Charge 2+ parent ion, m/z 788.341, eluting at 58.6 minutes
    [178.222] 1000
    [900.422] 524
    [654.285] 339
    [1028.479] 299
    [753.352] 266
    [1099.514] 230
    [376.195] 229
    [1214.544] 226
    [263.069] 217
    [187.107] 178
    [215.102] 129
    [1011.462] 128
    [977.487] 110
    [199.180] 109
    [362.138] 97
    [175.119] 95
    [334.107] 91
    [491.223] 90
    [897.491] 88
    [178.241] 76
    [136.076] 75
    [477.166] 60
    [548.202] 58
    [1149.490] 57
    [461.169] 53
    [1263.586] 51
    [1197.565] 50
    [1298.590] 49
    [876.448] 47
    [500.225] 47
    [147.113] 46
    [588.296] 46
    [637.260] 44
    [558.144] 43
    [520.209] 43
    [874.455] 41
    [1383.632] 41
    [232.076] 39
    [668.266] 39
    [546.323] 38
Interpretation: DVM[+15.9949]DAQFVYDNSR (confident, 99%)
Formula: C66H98N18O25S
Monoisotopic mass: 1574.6671 Da
Neutral mass: 1574.667 Da
Residues whose order the peaks leave open: D1-V2, N11-S12
Peak annotations: 175.119 = y1 +R, 376.195 = y3 +NS, 491.223 = y4 +D, 654.285 = y5 +Y, 753.352 = y6 +V, 900.422 = y7 +F, 1028.479 = y8 +Q, 1099.514 = y9 +A, 1214.544 = y10 +D, 215.102 = b2 +DV, 362.138 = b3 +M[+15.9949], 477.166 = b4 +D, 548.202 = b5 +A, 637.260 = y5-NH3, 1011.462 = y8-NH3, 187.107 = a2, 520.209 = a5, 263.069 = int M[+15.9949]D, 334.107 = int M[+15.9949]DA, 136.076 = Y immonium

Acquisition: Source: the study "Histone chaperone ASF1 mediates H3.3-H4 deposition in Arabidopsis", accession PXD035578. The sample was obtained from Arabidopsis thaliana. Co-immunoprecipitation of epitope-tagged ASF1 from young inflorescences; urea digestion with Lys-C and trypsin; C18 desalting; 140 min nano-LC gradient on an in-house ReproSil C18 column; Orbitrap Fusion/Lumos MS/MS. Recorded for this sample: strain: Col-0; method: IP-MS, 140 min gradient, Orbitrap. Proteolytic enzyme: trypsin. Fragmented by HCD.